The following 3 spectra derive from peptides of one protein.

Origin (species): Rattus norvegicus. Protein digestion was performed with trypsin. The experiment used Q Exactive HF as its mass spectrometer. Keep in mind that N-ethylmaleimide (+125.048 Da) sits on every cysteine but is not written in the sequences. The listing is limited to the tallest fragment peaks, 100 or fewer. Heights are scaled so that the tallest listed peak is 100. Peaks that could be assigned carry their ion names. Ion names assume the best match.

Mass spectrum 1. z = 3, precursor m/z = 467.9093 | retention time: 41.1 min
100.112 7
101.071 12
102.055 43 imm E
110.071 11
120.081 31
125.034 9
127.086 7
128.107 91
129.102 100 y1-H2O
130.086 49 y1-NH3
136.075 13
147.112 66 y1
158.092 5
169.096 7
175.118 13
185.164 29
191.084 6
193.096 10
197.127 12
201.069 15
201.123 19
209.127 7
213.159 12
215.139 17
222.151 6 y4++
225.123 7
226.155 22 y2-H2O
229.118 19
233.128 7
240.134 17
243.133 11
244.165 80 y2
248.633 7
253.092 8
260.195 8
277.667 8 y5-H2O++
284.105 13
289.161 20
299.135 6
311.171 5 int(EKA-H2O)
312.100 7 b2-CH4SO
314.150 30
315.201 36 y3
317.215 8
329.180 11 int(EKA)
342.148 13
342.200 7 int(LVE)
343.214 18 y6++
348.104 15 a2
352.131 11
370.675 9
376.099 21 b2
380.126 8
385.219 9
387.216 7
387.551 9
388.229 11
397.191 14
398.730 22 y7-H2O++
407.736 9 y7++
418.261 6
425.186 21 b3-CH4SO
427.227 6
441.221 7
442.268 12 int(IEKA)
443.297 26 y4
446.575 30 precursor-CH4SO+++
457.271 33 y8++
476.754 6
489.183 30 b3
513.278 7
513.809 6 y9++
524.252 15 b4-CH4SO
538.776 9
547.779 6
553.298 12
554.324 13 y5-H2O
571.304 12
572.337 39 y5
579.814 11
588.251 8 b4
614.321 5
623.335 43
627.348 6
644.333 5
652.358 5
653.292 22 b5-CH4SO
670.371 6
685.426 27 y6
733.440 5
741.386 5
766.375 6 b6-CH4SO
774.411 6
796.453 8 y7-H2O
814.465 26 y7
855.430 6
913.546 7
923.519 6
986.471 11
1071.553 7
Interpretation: M[Oxidation]CLVEIEKAPK [near certain, 99%]

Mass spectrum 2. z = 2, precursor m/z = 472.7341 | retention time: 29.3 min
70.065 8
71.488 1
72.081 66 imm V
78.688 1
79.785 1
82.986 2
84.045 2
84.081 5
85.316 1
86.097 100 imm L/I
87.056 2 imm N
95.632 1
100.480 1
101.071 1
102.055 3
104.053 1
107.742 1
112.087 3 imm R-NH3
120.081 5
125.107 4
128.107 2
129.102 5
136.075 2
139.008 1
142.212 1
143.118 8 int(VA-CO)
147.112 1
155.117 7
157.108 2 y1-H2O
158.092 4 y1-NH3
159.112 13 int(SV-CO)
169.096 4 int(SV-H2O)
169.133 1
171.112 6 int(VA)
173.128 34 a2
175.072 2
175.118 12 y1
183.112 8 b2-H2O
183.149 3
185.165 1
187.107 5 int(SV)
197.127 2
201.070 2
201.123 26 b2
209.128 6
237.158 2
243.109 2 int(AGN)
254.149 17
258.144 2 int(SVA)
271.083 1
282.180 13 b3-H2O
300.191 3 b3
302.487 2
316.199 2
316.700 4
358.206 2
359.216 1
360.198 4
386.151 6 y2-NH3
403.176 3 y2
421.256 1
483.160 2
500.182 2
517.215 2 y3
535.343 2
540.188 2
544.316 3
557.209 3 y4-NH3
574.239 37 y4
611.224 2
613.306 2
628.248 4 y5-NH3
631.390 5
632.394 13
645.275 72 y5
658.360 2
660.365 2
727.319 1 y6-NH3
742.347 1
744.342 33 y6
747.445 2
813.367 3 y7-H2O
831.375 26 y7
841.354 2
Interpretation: LSVAGNCR [near certain, 99%]

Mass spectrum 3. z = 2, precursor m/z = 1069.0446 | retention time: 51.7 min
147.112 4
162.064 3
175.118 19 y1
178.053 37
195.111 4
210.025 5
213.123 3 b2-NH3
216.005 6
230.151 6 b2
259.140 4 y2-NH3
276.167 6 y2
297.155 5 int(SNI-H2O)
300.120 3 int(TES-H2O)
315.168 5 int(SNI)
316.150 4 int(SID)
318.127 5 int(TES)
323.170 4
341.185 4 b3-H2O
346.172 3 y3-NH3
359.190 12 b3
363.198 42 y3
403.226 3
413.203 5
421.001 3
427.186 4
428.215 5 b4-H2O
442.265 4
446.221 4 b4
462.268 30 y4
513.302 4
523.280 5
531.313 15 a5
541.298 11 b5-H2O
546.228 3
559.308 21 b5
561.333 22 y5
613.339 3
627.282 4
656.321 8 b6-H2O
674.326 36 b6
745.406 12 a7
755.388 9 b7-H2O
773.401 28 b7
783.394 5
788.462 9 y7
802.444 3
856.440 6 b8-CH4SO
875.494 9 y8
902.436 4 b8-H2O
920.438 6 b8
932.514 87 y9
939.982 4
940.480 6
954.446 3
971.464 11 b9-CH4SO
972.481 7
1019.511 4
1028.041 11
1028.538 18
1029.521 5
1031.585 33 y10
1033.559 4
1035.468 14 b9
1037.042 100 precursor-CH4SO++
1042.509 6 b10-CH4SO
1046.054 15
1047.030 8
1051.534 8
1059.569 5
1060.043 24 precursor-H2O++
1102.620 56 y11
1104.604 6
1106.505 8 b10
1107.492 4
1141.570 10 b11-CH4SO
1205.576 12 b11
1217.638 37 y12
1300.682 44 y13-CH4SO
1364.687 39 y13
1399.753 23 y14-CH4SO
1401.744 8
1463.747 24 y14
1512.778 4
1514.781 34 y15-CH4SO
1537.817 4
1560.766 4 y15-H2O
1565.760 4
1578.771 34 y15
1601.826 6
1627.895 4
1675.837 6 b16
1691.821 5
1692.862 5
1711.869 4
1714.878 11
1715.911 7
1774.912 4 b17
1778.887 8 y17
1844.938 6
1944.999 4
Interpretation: KTESIDVM[Oxidation]DAVGSNIVVSTR [near certain, 99%]

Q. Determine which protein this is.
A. NADH-ubiquinone oxidoreductase 75 kDa subunit, mitochondrial (Ndufs1, Q66HF1).

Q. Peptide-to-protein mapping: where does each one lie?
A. LSVAGNCR (69-76), MCLVEIEKAPK (77-87), KTESIDVMDAVGSNIVVSTR (247-266).

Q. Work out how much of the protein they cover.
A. 5% (39 of 727 residues).